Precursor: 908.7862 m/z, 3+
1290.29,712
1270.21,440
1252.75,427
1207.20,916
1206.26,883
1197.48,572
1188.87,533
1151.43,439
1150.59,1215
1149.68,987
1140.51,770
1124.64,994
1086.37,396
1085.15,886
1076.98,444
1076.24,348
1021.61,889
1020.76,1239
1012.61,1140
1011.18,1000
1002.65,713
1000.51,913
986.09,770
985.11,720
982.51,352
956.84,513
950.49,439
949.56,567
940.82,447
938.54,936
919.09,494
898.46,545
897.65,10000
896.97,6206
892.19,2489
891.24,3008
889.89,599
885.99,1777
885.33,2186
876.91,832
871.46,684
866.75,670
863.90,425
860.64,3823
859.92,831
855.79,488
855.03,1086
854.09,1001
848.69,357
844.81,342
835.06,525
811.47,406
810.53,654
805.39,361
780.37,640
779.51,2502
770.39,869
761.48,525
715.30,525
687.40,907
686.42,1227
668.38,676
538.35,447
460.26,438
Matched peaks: 460.26 is y4, 686.42 is y6 +PE, 871.46 is y8 +GK, 1000.51 is y9 +E, 779.51 is y14^2, 885.33 is y16^2 +PD, 949.56 is y17^2 +K, 985.11 is y18^2 +A, 1020.76 is y19^2 +A, 1085.15 is y20^2 +E, 1206.26 is y22^2 +LE, 1270.21 is y23^2 +K, 805.39 is b15^2, 982.51 is y9-H2O, 770.39 is y14-H2O^2, 538.35 is b5-H2O, 938.54 is b9-NH3, 1150.59 is b11-NH3, 1011.18 is b19-H2O^2, 1149.68 is y21^2 or b11-H2O, 1151.43 is b11-NH3+i
Candidates:
* QGKLEEAAKPDEQGQDEGKPEKQGK - 99%
Chemical formula: C113H186N34O44
Theoretical neutral mass: 2723.3362 Da
Mass error: +0.2 ppm
Intensity explained: 28%
From protein: Transcription elongation factor A like 3 (Tceal6, M0RBL8)
Protein positions: 45-69
Protein's organism: Rattus norvegicus
Observed mass: 2723.337 Da
Residues the ladder does not order: Q1-G2, L4-E5, P10-D11, E12-Q15, G18-K19, P20-E21, K22-K25

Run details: The biological source of the sample is Rattus norvegicus. Sample details: strain: Brown Norway; material: retina. The protease used was trypsin. The experiment used LTQ Orbitrap Velos as its mass spectrometer. Expect fragment mass errors of up to 0.5 m/z.